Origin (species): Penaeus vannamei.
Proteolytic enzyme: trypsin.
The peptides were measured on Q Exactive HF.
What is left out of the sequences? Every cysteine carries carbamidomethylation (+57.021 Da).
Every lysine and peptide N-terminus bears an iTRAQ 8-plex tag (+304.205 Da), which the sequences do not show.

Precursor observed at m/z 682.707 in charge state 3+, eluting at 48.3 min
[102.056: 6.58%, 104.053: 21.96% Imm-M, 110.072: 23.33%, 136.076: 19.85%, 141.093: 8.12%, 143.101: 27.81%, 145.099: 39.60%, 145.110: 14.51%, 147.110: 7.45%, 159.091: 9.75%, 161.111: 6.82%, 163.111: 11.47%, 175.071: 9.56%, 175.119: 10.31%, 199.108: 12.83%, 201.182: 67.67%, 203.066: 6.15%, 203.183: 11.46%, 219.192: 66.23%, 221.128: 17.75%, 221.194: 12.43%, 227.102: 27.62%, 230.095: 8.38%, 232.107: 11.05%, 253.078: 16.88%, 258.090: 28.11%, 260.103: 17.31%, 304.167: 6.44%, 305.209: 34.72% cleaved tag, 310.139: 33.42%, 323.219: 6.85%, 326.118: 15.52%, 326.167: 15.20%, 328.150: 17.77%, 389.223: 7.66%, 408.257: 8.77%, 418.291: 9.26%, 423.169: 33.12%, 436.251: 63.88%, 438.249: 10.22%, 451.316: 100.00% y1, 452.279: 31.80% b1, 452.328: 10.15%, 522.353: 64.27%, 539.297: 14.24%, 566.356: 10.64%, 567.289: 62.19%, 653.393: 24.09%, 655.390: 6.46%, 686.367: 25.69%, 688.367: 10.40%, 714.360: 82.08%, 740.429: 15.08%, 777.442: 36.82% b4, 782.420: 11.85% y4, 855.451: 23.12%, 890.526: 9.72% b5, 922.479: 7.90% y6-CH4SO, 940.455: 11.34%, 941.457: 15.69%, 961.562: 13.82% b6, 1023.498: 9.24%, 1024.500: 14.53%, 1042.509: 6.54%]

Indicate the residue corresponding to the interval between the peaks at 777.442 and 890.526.
The difference is 113.084, which corresponds to leucine or isoleucine (L/I), residue mass 113.084.

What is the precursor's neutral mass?
In daltons, 2045.099, from (m/z − 1.00728) × 3.

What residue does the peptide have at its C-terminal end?
K, lysine.

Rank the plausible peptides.
FPIDIAVGM[+15.9949]TDDK - 99%